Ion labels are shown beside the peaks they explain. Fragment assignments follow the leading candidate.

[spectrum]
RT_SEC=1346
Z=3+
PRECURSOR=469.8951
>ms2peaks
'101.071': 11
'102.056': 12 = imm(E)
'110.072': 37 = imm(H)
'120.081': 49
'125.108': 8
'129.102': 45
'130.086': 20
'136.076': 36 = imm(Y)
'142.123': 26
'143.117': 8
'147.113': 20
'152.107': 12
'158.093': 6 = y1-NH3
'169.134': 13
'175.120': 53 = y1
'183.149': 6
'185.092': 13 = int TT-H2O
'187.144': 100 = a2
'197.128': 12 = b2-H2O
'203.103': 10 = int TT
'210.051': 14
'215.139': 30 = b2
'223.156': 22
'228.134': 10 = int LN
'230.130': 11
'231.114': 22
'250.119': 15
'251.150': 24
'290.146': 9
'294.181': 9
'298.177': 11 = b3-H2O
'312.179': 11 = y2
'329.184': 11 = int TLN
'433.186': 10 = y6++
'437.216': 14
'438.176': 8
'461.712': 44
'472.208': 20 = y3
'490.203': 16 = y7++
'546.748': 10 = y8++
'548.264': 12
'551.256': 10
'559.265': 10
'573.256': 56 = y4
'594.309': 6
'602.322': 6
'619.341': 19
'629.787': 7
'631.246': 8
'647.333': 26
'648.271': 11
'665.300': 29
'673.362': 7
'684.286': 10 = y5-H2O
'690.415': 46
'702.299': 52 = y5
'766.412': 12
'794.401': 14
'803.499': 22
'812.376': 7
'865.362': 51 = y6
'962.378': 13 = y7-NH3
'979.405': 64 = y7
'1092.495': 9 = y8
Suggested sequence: LTTLNYETC[Carbamidomethyl]HR - 99%
PTMs: carbamidomethylation on C9 | Calculated mass: 1406.6612 Da | Mass error: +1.6 ppm | Intensity explained: 50% | Bond coverage: 9 of 10 | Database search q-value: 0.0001 | Organism: Toxoplasma gondii | Precursor neutral mass: 1406.663 Da | Order not fixed by the main ion series: L1-T2

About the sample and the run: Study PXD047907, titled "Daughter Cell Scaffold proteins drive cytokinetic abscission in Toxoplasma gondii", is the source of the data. Organism of origin: Toxoplasma gondii GT1. Sample conditions: material: tachyzoites. Proteins were digested with trypsin. Instrument used: Q Exactive.